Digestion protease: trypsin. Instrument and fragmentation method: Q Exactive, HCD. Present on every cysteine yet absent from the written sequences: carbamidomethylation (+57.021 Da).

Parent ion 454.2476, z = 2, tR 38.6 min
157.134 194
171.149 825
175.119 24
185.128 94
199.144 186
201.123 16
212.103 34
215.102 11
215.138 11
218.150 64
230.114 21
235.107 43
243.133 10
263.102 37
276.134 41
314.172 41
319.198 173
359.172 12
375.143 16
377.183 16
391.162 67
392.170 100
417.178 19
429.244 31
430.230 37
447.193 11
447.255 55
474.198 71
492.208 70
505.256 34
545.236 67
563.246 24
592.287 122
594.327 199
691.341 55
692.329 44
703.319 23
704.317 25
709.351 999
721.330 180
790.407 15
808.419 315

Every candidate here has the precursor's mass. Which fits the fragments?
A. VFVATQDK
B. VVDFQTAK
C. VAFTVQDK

B, peptide VVDFQTAK. Count of matched b and y ions: 1 for A, 8 for B and 1 for C.

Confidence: 99%
Annotation: [(171.149, "a2+"), (199.144, "b2+"), (201.123, "y2-NH3+"), (212.103, "internal QT-H2O"), (215.102, "internal VD"), (218.150, "y2+"), (230.114, "internal QT"), (235.107, "internal DF-CO"), (263.102, "internal DF"), (276.134, "internal FQ"), (314.172, "b3+"), (319.198, "y3+"), (359.172, "internal FQT-H2O"), (377.183, "internal FQT"), (391.162, "internal DFQ"), (429.244, "y4-H2O+"), (430.230, "y4-NH3+"), (447.255, "y4+"), (492.208, "internal DFQT"), (594.327, "y5+"), (691.341, "y6-H2O+"), (692.329, "y6-NH3+"), (709.351, "y6+"), (790.407, "y7-H2O+"), (808.419, "y7+")]